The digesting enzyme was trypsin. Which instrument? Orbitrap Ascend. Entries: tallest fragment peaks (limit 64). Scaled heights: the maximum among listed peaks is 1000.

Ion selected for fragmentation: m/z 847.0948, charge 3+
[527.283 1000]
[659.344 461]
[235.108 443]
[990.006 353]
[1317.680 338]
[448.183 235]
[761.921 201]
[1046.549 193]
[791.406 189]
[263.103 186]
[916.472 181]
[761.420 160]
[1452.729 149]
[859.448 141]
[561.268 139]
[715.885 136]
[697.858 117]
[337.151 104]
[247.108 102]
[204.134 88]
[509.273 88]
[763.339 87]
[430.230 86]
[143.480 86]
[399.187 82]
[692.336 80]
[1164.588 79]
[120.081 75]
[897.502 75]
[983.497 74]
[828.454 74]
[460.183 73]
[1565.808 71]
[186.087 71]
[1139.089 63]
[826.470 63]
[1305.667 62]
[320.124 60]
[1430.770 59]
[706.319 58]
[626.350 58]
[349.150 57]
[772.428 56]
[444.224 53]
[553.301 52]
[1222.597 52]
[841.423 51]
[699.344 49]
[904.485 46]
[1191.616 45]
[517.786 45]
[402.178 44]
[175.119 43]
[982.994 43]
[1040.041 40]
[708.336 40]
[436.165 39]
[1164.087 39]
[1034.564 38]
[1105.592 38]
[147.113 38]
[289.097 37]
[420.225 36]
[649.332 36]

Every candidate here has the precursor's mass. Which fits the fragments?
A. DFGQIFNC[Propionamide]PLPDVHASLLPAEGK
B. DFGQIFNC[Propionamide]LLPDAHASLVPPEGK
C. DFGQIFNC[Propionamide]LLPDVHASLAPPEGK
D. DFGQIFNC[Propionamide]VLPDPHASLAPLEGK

Answer: B (DFGQIFNC[Propionamide]LLPDAHASLVPPEGK). Number of matched b and y ions: 13 for A, 27 for B, 22 for C and 13 for D.

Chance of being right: 90%
Fragment assignments: immonium F (120.081) | y1 (147.113) | internal-GQ (186.087) | y2 (204.134) | a2 (235.108) | b2 (263.103) | internal-NC[Propionamide] (289.097) | b3 (320.124) | internal-NC[Propionamide]L (402.178) | y4 (430.230) | internal-FNC[Propionamide] (436.165) | b4 (448.183) | y5-H2O (509.273) | y10(2+) (517.786) | y5 (527.283) | y11(2+) (553.301) | b5 (561.268) | y6 (626.350) | y13(2+) (659.344) | b6 (708.336) | y14(2+) (715.885) | y15(2+) (772.428) | y8 (826.470) | parent-NH3(3+) (841.423) | y16(2+) (859.448) | y9 (897.502) | y17(2+) (916.472) | y18(2+) (990.006) | y10 (1034.564) | y19(2+) (1046.549) | y11 (1105.592) | y21(2+) (1139.089) | b10 (1222.597) | y13 (1317.680) | y14 (1430.770)